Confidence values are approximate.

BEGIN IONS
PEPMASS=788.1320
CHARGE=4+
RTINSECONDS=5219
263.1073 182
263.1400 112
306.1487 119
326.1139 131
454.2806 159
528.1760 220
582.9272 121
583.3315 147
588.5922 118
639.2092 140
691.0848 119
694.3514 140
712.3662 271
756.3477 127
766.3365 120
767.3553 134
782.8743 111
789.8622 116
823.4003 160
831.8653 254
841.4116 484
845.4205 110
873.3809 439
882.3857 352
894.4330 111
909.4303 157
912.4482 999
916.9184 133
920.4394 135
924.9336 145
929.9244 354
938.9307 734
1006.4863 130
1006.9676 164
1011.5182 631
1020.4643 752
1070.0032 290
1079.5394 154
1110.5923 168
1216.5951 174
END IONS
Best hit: [Gln->pyro-Glu]-QFHVREEGLHGNC[Carbamidomethyl]DTLYVVAEEEGHLK (0.99)
Modifications: cyclisation to pyroglutamate on the N-terminus and carbamidomethylation on C13; Calculated mass: 3148.4672 Da; Error: +10.0 ppm; Intensity explained: 74%; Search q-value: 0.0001
Fragment annotation: 454.2806 y4, 583.3315 y5, 712.3662 y6, 841.4116 y7, 912.4482 y8, 1011.5182 y9, 1110.5923 y10, 909.4303 b7, 1079.5394 b9, 1216.5951 b10, 831.8653 b14++, 882.3857 b15++, 588.5922 b15+++, 938.9307 b16++, 1020.4643 b17++, 1070.0032 b18++, 694.3514 y6-H2O, 823.4003 y7-H2O, 894.4330 y8-H2O, 873.3809 b15-H2O++, 929.9244 b16-H2O++, 263.1400 internal-YV

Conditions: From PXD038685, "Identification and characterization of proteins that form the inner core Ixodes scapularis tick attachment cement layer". Species listed for the study: Ixodes scapularis and Oryctolagus cuniculus. The study identifies proteins forming the inner core layer of Ixodes scapularis attachment cement, aiming to find targets whose disruption would prevent tick feeding. Cement was isolated by laser-capture microdissection from cryosections of rabbit skin biopsies at sites where adult female ticks had been attached for 6 h or 24 h, and proteins were identified by LC-MS/MS, with unfed tick mouthparts used for comparison. Sample details: extract: urea protein extract, trypsin digest. Protein digestion was performed with trypsin. For these measurements the instrument was Q Exactive HF.